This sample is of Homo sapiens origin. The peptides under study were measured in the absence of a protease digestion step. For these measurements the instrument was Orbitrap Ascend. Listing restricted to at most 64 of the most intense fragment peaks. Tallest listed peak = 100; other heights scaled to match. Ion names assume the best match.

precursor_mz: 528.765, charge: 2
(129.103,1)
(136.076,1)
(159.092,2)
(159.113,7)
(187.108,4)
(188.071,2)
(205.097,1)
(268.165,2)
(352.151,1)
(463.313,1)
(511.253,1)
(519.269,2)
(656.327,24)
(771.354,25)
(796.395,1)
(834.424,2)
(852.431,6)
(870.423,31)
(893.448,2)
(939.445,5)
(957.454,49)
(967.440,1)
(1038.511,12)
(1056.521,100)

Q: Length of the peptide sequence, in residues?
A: It has 9 residues.

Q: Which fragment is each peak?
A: 205.097 = y1 +W | 519.269 = y4 +RGT | 656.327 = y5 +H | 771.354 = y6 +D | 870.423 = y7 +V | 957.454 = y8 +S | 187.108 = b2 +VS | 852.431 = b8 | 939.445 = y8-H2O | 268.165 = b3-H2O | 834.424 = b8-H2O | 159.113 = a2 | 1056.521 = precursor | 159.092 = imm W

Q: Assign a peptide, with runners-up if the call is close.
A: VSVDHRGTW (high, 99%)

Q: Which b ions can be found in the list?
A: b2 and b8.

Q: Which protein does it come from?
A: Translocon-associated protein subunit delta (SSR4, P51571), residues 134 to 142.